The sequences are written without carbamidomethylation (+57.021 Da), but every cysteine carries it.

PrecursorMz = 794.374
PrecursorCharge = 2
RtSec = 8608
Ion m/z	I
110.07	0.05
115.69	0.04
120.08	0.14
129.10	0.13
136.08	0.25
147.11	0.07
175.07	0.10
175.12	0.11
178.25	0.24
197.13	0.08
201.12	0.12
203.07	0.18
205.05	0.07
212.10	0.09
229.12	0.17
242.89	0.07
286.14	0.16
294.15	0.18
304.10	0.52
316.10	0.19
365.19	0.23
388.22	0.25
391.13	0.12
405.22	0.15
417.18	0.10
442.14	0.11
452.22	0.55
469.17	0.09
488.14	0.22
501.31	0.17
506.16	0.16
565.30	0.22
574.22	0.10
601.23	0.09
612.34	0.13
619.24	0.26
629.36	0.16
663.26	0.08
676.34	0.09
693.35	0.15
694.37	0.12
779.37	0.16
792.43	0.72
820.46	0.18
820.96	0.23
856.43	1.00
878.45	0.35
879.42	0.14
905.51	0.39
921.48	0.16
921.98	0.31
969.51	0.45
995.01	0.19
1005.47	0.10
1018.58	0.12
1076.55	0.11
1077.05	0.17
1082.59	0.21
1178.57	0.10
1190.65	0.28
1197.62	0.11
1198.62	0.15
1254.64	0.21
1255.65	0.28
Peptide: DSMGDLIYQLSAM(+15.99)K
Est. probability: 0.99
Formula: C67H110N16O24S2; Calculated mass: 1586.7320 Da; From protein: V-type proton ATPase catalytic subunit A (vha-13, Q9XW92); Protein positions: 561-574; Taxon: Caenorhabditis elegans; Measured neutral mass: 1586.733 Da; Order taken from the database: D1-S2
Annotated peaks:
856.43: y7
792.43: y7-CH4SO
452.22: y4
304.10: int(MGD)
969.51: y8
905.51: y8-CH4SO
1255.65: y11 13C
1190.65: y11-CH4SO
619.24: b6
388.22: y4-CH4SO
136.08: imm Y
365.19: y3
488.14: b5-H2O
565.30: y5
1254.64: y11
1082.59: y9
316.10: b3-H2O
294.15: y2
203.07: b2
501.31: y5-CH4SO
286.14: int(GDL)
629.36: y6-CH4SO
506.16: b5
693.35: y6
1198.62: y10 13C
405.22: int(IYQ)
129.10: y1-H2O
391.13: b4
1197.62: y10
417.18: int(MGDL)
175.07: a2
601.23: b6-H2O
676.34: y6-NH3
147.11: y1

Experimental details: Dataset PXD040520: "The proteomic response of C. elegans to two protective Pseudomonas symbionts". The biological material was derived from Caenorhabditis elegans. Experimental condition: material: whole body; genotype: wild type; treatment: Escherichia coli OP50 (control); time: 12 h post L4 (young adult); medium: peptone-free medium plates. The proteins were cleaved with trypsin. Fragmentation: HCD; instrument: Orbitrap Fusion Lumos.